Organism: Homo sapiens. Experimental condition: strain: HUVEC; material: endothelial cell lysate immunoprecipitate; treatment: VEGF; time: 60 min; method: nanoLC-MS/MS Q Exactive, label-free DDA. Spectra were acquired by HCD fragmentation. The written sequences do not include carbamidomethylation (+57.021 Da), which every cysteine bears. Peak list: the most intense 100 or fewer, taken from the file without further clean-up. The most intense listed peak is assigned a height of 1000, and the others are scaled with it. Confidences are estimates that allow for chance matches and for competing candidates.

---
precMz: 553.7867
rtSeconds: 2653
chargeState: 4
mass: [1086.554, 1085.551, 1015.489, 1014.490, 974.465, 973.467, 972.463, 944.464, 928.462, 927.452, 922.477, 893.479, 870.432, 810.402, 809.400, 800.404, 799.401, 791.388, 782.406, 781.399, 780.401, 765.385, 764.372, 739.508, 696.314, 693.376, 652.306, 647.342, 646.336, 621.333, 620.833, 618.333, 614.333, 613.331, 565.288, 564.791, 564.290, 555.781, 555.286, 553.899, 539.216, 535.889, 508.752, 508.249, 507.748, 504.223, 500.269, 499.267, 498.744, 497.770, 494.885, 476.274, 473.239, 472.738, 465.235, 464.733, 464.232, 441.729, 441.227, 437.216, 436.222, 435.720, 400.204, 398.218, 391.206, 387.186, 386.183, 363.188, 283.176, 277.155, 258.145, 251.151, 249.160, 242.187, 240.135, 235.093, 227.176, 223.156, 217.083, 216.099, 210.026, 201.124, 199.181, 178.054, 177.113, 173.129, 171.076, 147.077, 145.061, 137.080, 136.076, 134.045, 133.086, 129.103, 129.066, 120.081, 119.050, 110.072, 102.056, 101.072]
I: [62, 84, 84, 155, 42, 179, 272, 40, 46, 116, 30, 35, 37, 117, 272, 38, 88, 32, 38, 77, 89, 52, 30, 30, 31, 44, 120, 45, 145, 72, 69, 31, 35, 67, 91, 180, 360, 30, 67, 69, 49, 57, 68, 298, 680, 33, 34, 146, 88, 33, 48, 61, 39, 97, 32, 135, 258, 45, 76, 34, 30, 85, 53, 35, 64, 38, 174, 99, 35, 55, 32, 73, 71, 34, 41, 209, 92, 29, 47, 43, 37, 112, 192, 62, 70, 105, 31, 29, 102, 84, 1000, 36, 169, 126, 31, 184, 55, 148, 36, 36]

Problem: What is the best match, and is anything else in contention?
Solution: TFHIFYYLLSGAGEHLKTD, probability 0.99

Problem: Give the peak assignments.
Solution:
101.072	GA-28 internal
102.056	E immonium
110.072	H immonium
120.081	F immonium
129.066	GA internal
134.045	y1
136.076	Y immonium
137.080	Y immonium 13C
145.061	SG internal
173.129	LS-28 internal
199.181	LL-28 internal
201.124	LS internal
216.099	SGA internal
217.083	y2-18
223.156	HI-28 internal
227.176	LL internal
235.093	y2
240.135	LSG-18 internal
242.187	LK internal
249.160	YL-28 internal
251.151	HI internal
258.145	LSG internal
277.155	YL internal
363.188	y3
386.183	b3
387.186	b3 13C
398.218	FHI internal
400.204	y7^2+
435.720	y8^2+
436.222	y8^2+ 13C
437.216	GEHL internal
464.232	y9^2+
464.733	y9^2+ 13C
465.235	y9^2+ 13C2
476.274	y4
498.744	y10-18^2+
499.267	b4
500.269	b4 13C
507.748	y10^2+
508.249	y10^2+ 13C
508.752	y10^2+ 13C2
564.290	y11^2+
564.791	y11^2+ 13C
565.288	y11^2+ 13C2
613.331	y5
614.333	y5 13C
620.833	y12^2+
621.333	y12^2+ 13C
646.336	b5
647.342	b5 13C
791.388	b6-18
799.401	y7
800.404	y7 13C
809.400	b6
810.402	b6 13C
870.432	y8
927.452	y9
928.462	y9 13C
944.464	a7
972.463	b7
973.467	b7 13C
974.465	b7 13C2
1014.490	y10
1015.489	y10 13C
1085.551	b8
1086.554	b8 13C